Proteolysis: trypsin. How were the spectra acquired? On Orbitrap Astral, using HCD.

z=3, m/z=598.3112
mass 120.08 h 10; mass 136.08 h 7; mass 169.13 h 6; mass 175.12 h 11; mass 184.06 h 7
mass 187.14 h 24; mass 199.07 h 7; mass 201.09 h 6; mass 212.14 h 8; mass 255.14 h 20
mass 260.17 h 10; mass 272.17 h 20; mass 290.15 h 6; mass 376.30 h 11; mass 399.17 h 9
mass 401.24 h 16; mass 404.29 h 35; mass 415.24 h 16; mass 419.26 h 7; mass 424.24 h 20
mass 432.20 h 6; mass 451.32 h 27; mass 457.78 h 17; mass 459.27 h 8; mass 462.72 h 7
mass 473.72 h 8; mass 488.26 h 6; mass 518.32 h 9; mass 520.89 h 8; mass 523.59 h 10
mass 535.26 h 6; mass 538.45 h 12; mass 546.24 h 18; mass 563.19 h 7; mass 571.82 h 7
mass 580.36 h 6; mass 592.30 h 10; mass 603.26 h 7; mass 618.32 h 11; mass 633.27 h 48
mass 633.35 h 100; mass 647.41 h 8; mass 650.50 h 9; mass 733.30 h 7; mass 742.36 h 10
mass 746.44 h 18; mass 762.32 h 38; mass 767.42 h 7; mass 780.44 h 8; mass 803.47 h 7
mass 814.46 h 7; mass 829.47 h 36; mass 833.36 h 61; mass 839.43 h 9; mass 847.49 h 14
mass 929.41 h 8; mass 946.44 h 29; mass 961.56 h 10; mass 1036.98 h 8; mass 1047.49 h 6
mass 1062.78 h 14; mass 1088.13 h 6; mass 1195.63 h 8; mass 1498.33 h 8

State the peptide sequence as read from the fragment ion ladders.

With m/z 598.3112 and charge 3+, the precursor has a neutral mass of 1791.912 Da.

y ions read from the C-terminal end; the starting point is water plus a proton (19.018):
y1 175.12: +156.10 = R
y2 272.17: +97.05 = P
y3 432.20: +160.03 = C(+57.02)
y4 546.24: +114.04 = N
y5 633.27: +87.03 = S
y6 762.32: +129.05 = E
y7 833.36: +71.04 = A
y8 946.44: +113.08 = L/I
y9 1047.49: +101.05 = T
The last y ion falls 745.43 short of MH+, which corresponds to a gap that this step does not resolve

b ions: N-terminus first, starting mass one proton (1.007):
b1 404.29: +403.28 = V with the terminal +304.21
b2 518.32: +114.03 = N
b3 633.35: +115.03 = D
b4 746.44: +113.09 = L/I
b5 847.49: +101.05 = T

The peptide [TMTpro]-VNDLTIAESNC[Carbamidomethyl]PR is the match, with a theoretical mass of 1791.911 Da. Note that the steps do not separate L from I.

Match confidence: 0.99
Peak labels:
  633.35 b3
  833.36 y7
  633.27 y5
  762.32 y6
  829.47 b5-18
  404.29 b1
  946.44 y8
  272.17 y2
  255.14 y2-17
  546.24 y4
  746.44 b4
  847.49 b5
  376.30 a1
  175.12 y1
  592.30 precursor-18^3+
  518.32 b2
  473.72 y8^2+
  929.41 y8-17
  1047.49 y9
  201.09 int AE
  432.20 y3